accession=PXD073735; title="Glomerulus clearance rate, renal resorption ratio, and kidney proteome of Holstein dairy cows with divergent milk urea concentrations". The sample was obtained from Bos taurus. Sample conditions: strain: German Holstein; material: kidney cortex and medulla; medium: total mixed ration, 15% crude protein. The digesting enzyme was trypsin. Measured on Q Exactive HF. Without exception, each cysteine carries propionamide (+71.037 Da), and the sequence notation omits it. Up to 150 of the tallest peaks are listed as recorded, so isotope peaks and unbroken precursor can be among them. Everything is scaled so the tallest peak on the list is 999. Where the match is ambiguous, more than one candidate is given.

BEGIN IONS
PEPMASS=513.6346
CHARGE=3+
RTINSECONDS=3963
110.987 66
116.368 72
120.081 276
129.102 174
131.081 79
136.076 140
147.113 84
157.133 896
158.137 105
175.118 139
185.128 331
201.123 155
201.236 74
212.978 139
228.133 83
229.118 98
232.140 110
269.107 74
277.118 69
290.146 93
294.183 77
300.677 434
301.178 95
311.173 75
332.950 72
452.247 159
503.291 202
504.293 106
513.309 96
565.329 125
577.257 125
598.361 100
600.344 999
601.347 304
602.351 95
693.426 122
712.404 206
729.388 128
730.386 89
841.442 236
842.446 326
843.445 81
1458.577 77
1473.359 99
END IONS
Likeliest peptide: VQTVLGLVEPGTLGR (firm)
PTMs: none; Elemental formula: C68H119N19O21; Matched intensity: 40%; Cleavages seen: 7 of 14; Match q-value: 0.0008; From protein: N-acetyltaurine hydrolase (PTER, A6QLJ8); Protein's organism: Bos taurus; Order not shown by the fragments: V1-Q2, T3-G6, L7-V8, G11-L13
Peak assignments: 175.118 y1, 228.133 b2, 232.140 y2, 300.677 y6++, 301.178 y6++ isotope, 311.173 b3-H2O, 503.291 y5, 504.293 y5 isotope, 598.361 b6, 600.344 y6, 601.347 y6 isotope, 602.351 y6 2nd isotope, 693.426 b7-H2O, 729.388 y7, 730.386 y7 isotope
Apparently also in the isolation window: AIEFLSAFK (2+), giving 147.113 y1, 185.128 b2, 294.183 y2, 452.247 y4, 565.329 y5, 712.404 y6, 841.442 y7